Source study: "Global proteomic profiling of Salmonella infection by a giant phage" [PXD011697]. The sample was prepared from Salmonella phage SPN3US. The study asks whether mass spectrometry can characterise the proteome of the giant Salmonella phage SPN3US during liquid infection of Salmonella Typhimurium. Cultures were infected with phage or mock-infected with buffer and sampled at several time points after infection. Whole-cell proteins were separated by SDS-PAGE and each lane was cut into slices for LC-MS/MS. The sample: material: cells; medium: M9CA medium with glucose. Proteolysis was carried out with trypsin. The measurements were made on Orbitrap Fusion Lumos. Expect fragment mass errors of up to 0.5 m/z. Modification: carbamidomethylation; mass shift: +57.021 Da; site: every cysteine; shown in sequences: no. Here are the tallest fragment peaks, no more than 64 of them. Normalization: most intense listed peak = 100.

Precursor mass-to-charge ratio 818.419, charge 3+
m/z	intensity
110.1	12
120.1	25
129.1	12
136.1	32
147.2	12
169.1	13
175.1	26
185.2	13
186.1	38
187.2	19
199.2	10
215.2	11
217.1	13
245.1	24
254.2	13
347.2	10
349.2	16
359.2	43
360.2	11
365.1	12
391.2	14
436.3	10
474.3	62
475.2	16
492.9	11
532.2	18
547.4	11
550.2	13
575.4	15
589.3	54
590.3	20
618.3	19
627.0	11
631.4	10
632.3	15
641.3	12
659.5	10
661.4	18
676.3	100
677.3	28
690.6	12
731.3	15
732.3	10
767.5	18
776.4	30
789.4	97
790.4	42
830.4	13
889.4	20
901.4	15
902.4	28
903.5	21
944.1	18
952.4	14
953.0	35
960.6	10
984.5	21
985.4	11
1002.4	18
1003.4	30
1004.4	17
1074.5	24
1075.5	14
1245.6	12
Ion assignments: 175.1 y1 +R; 359.2 y3 +AL; 474.3 y4 +D; 589.3 y5 +N[+0.9840]; 676.3 y6 +S; 789.4 y7 +L; 902.4 y8 +I; 1003.4 y9 +T; 953.0 y19++; 186.1 b2 +AN; 349.2 b3 +Y; 550.2 b5 +SN; 952.4 b9; 641.3 b13++; 690.6 b14++ +V; 776.4 b16++ +AT; 889.4 b18++ +IL; 532.2 b5-H2O; 575.4 b12-H2O++; 767.5 b16-H2O++; 1074.5 y10 or b22-H2O++; 110.1 immonium H; 136.1 immonium Y; 360.2 y3 iso1; 475.2 y4 iso1; 590.3 y5 iso1; 677.3 y6 iso1; 790.4 y7 iso1; 903.5 y8 iso1; 1004.4 y9 iso1
Putative IDs:
#1 ANYSNPPAHGASIVATILSN[+0.9840]DALR (very likely)
Mods: deamidation on N20 | Elemental formula: C106H169N31O36 | Intensity explained: 66% | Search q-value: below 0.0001 | Observed mass: 2452.235 Da